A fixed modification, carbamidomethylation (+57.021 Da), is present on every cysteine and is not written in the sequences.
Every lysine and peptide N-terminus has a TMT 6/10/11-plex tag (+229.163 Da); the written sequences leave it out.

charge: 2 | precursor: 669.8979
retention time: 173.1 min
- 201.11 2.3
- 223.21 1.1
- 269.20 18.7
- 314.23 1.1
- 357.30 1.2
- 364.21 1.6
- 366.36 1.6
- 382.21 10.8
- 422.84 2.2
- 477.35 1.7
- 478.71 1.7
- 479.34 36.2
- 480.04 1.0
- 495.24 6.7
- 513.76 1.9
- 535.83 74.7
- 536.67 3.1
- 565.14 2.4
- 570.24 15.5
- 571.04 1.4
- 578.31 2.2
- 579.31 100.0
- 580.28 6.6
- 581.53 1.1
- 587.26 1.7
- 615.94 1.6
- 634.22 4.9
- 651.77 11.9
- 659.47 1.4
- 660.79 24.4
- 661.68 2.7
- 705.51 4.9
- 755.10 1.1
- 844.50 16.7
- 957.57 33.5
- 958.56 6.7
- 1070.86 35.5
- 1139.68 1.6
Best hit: LFGSPIILSY
How sure: 90%
Elemental formula: C63[13C]4H104N11[15N]O16
Monoisotopic mass: 1337.7798 Da
Backbone bonds with an ion: 4 of 9
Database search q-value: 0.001
Species: Paratrimastix pyriformis
Stretches of unproven order: L1-S4, P5-I6, S9-Y10
Ion assignments: 269.20 = y2; 382.21 = y3; 495.24 = y4; 634.22 = b4; 660.79 = precursor-H2O^2+; 705.51 = y6; 844.50 = b6; 957.57 = b7; 958.56 = b7 13C; 1070.86 = b8

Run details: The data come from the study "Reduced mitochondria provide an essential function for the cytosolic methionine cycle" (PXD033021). Sample origin: Paratrimastix pyriformis. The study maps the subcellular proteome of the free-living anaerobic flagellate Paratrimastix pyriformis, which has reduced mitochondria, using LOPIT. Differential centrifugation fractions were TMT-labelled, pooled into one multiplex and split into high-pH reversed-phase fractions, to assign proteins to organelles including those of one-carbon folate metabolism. The sample: material: cells; tmt channels: differential centrifugation subcellular fractions (LOPIT). Protease used: trypsin. Spectra were recorded on Orbitrap Fusion using CID fragmentation. MS2 resolution: low (0.5 m/z tolerance).